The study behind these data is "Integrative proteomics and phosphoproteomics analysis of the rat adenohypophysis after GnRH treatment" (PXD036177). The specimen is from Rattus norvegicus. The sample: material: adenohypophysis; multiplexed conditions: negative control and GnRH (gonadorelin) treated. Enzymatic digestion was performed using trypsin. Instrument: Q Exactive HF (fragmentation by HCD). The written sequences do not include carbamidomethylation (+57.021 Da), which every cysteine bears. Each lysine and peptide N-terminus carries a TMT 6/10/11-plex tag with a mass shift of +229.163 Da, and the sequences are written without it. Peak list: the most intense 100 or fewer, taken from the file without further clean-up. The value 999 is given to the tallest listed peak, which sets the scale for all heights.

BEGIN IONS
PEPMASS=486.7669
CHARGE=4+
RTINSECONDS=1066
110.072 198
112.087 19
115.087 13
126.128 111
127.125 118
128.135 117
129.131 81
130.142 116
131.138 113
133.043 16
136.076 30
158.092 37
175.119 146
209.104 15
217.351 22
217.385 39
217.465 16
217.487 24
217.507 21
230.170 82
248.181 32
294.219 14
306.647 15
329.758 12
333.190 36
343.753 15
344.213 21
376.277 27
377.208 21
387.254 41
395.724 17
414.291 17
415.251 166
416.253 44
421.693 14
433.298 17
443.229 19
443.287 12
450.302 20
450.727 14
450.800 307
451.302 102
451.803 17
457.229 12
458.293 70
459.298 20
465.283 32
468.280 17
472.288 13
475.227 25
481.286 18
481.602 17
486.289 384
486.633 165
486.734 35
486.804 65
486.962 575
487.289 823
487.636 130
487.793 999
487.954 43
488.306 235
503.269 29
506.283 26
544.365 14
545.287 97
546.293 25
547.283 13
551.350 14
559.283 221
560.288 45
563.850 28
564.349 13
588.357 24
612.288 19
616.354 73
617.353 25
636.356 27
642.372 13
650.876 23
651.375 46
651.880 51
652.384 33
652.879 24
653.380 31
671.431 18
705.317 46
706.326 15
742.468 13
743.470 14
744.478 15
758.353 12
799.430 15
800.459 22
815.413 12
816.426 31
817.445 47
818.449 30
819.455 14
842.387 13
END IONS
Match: ALVTTHHLMVHGNER
Confidence: 99%
Molecular formula: C81[13C]4H139N26[15N]O23S
Matched intensity: 17%
Backbone bonds with an ion: 5 of 14
Species: Rattus norvegicus
Stretches of unproven order: A1-L2, V3-L8, M9-V10, G12-E14
Identified fragments:
imm. H	110.07
imm. R-NH3	112.09
reporter ion	126.13
reporter ion	127.13
reporter ion	128.14
reporter ion	129.13
reporter ion	130.14
reporter ion	131.14
y(1)-NH3	158.09
y(1)	175.12
cleaved tag	230.17
y(5)²⁺	306.65
b(2)	414.29
y(4)	475.23
y(5)	612.29
y(7)	842.39